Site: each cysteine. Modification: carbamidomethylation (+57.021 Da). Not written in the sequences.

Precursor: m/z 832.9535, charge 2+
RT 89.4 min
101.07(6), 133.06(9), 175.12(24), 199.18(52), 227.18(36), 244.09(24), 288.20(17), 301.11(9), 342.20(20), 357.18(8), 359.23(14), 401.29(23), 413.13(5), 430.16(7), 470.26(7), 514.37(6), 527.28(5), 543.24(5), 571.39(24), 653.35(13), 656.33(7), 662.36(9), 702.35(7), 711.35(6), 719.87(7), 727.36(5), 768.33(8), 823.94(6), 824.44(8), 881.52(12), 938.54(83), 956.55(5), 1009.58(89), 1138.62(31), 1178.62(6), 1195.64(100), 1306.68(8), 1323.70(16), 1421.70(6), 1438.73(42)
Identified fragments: 175.12 (y1 +R), 288.20 (y2 +L), 401.29 (y3 +L), 514.37 (y4 +L), 571.39 (y5 +G), 881.52 (y8 +D[Dehydrated]NV), 938.54 (y9 +G), 1009.58 (y10 +A), 1138.62 (y11 +E), 1195.64 (y12 +G), 1323.70 (y13 +Q), 662.36 (y13++), 1438.73 (y14 +D), 719.87 (y14++), 227.18 (b2 +LL), 342.20 (b3 +D), 470.26 (b4 +Q), 527.28 (b5 +G), 656.33 (b6 +E), 727.36 (b7 +A), 1178.62 (y12-NH3), 1306.68 (y13-NH3), 653.35 (y13-H2O++), 1421.70 (y14-NH3), 711.35 (y14-NH3++), 199.18 (a2), 823.94 (prec-H2O++), 824.44 (prec-NH3++), 244.09 (int(DQ)), 301.11 (int(DQG)), 357.18 (int(LDQ)), 430.16 (int(DQGE)), 101.07 (imm(Q))
Ranking: {"LLDQGEAGD[Dehydrated]NVGLLLR": "85%", "another sequence or form": "15%"}
Molecular formula: C72H121N21O24
Theoretical neutral mass: 1663.8893 Da
Mass error: +1.9 ppm
Backbone bonds with an ion: 12 of 15
Precursor neutral mass: 1663.892 Da
Order not shown by the fragments: D9-V11

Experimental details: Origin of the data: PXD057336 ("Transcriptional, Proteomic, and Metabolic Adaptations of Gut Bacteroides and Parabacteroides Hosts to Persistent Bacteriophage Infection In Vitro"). For digestion, trypsin was used. Instrument and fragmentation method: Orbitrap Exploris 480, HCD.